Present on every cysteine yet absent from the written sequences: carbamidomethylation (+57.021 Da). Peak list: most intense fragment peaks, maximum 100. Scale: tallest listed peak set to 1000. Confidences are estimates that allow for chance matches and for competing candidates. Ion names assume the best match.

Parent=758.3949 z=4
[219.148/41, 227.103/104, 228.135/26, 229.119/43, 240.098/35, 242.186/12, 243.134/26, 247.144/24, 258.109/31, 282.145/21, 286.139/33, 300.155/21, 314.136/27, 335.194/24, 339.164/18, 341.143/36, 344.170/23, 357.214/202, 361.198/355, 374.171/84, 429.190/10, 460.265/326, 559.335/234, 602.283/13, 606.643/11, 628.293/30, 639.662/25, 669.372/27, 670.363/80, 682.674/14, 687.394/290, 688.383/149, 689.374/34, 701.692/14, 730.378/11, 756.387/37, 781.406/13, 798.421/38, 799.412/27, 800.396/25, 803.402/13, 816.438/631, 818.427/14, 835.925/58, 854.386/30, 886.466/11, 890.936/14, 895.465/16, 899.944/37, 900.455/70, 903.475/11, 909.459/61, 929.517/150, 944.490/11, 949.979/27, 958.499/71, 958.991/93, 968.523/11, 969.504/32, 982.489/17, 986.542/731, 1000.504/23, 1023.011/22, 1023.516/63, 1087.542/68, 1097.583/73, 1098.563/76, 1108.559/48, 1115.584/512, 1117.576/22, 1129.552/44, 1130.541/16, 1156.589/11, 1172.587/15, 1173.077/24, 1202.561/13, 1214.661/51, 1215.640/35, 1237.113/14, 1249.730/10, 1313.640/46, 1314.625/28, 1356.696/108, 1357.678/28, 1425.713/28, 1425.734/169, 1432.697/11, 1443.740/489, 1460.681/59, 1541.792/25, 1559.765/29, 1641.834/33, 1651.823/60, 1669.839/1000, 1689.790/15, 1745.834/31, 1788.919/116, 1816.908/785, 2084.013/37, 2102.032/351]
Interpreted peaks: {"219.148": "internal FV-CO", "227.103": "internal PE", "228.135": "internal QV", "229.119": "internal LD", "240.098": "internal EQ-H2O", "242.186": "b2", "243.134": "internal LE", "247.144": "internal FV", "258.109": "internal EQ", "282.145": "internal EGL-H2O", "286.139": "internal VEG", "300.155": "internal EGL", "314.136": "internal SPE", "341.143": "internal PGAD", "344.170": "y2-NH3", "357.214": "b3", "361.198": "y2", "374.171": "internal PEF", "460.265": "y3", "559.335": "y4", "602.283": "internal PEFVE", "670.363": "b6-H2O", "687.394": "y5", "798.421": "y6-H2O", "799.412": "y6-NH3", "816.438": "y6", "899.944": "b17-H2O^2+", "900.455": "b17-NH3^2+", "929.517": "y7", "949.979": "b18-NH3^2+", "958.499": "b18^2+", "968.523": "y8-H2O", "969.504": "y8-NH3", "986.542": "y8", "1023.011": "b19^2+", "1097.583": "y9-H2O", "1098.563": "y9-NH3", "1115.584": "y9", "1156.589": "b11", "1172.587": "b22^2+", "1214.661": "y10", "1237.113": "y22-NH3^2+", "1356.696": "b13", "1425.734": "b14-H2O", "1443.740": "b14", "1651.823": "b16-H2O", "1669.839": "b16", "1788.919": "a17", "1816.908": "b17", "2084.013": "b20-H2O", "2102.032": "b20"}
Leading candidate: KLDPSFKPGADSLSPEFVEGLEQVVWR, near certain
Error: +0.2 ppm; Matched intensity: 84%; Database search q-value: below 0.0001; Order not fixed by the main ion series: K1-L2, P4-D11, S12-L13, P15-E16, W26-R27

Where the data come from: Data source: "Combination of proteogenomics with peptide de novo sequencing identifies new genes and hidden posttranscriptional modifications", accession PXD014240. The sample derives from Sordaria macrospora. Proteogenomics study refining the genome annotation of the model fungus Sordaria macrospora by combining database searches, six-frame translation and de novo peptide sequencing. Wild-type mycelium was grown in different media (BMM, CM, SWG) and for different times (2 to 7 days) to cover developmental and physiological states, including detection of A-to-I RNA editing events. Conditions of this sample: strain: R19027 (wild type); genotype: wild type; genome: PRJNA391581; material: mycelium; time: 7 days; medium: BMM liquid medium; method: trypsin digestion, pH 8. Enzymatic digestion was performed using trypsin.